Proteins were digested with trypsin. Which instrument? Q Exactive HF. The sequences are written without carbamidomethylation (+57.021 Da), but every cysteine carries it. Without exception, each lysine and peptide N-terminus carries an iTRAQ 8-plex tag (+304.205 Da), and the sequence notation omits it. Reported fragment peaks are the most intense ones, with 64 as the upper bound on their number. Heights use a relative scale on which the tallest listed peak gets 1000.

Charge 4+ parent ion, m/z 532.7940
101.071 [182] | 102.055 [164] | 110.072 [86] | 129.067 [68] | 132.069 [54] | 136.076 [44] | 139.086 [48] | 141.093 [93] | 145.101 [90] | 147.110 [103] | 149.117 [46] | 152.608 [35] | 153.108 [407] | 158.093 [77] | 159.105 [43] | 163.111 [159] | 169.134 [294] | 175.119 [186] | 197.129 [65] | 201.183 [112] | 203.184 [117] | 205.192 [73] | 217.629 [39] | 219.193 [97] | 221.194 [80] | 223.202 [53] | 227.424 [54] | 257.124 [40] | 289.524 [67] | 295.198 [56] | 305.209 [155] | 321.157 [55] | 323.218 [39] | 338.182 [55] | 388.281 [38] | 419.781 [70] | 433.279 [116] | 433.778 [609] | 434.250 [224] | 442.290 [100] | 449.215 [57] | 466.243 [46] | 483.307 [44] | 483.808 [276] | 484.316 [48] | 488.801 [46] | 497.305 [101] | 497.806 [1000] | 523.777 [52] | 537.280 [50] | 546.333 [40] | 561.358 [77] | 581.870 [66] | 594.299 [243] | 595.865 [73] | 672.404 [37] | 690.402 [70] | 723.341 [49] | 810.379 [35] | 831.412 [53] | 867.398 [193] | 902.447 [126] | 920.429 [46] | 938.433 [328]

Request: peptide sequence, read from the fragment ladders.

For the precursor at m/z 532.7940 in charge state 4+, the neutral mass is 2127.147 Da.

y ions: C-terminus first, starting mass water plus a proton (19.018):
y1 175.119: +156.101 = R
y2 338.182: +163.063 = Y
y3 466.243: +128.061 = Q
y4 537.280: +71.037 = A
y5 594.299: +57.019 = G
y6 723.341: +129.042 = E
y7 810.379: +87.038 = S
y8 867.398: +57.019 = G
y9 938.433: +71.035 = A
Last y ion to whole peptide (MH+): 1189.72 = a gap, left open

Reading, N- to C-terminus: [1189.72 Da]AGSEGAQYR (unresolved stretches are given as masses).

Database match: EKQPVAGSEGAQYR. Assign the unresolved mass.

Gap 1189.72 -> (itraq8)-EK(itraq8)QPV (1189.728)
Total: 2127.153 Da calculated, 2127.147 Da from the precursor.

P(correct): 99%
Annotation:
imm. Q: 101.071
imm. E: 102.055
AG internal: 129.067
imm. Y: 136.076
y1-NH3: 158.093
PV-CO internal: 169.134
y1: 175.119
PV internal: 197.129
GAQ internal: 257.124
y2-NH3: 321.157
y2: 338.182
b2++: 433.778
b1: 434.250
y3-NH3: 449.215
y3: 466.243
b3-H2O++: 488.801
b3++: 497.806
y4: 537.280
b4++: 546.333
y5: 594.299
b5++: 595.865
y6: 723.341
y7: 810.379
y8: 867.398
y9-H2O: 920.429
y9: 938.433